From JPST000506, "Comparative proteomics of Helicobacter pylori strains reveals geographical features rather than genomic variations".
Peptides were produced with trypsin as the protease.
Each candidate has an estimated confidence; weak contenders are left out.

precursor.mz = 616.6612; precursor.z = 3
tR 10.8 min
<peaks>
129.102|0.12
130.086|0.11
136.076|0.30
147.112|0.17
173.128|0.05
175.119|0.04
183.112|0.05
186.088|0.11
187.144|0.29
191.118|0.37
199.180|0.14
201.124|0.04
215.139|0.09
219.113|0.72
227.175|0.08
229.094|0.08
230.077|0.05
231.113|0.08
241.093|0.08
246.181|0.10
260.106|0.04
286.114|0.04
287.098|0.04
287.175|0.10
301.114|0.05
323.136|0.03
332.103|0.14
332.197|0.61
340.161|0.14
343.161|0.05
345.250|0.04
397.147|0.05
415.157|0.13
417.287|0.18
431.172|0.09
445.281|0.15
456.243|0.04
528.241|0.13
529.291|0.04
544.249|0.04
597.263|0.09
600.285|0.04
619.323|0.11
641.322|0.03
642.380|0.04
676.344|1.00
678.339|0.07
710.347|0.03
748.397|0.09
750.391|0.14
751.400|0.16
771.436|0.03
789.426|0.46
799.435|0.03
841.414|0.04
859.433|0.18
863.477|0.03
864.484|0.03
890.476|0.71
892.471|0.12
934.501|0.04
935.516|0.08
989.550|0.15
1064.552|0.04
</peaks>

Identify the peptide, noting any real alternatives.
FALIGGDGQVTLGNC[Carbamidomethyl]VVK
Confidence in the match: 0.99
Not ruled out: none close

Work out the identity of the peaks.
y1-H2O = 129.102, y1-NH3 = 130.086, y1 = 147.112, y3++ = 173.128, int(VT-H2O) = 183.112, int(GQ) = 186.088, int(TL-CO) = 187.144, a2 = 191.118, int(LI-CO) = 199.180, int(VT) = 201.124, int(TL) = 215.139, b2 = 219.113, int(LI) = 227.175, int(GGD) = 230.077, y2 = 246.181, int(C[Carbamidomethyl]V) = 260.106, int(GGDG) = 287.098, int(DGQ) = 301.114, int(GNC[Carbamidomethyl]) = 332.103, b3 = 332.197, int(IGGD) = 343.161, y3 = 345.250, a4 = 417.287, int(GNC[Carbamidomethyl]V) = 431.172, b4 = 445.281, y5 = 619.323, y6 = 676.344, y7 = 789.426, b9-H2O = 841.414, b9 = 859.433, y8 = 890.476, y9 = 989.550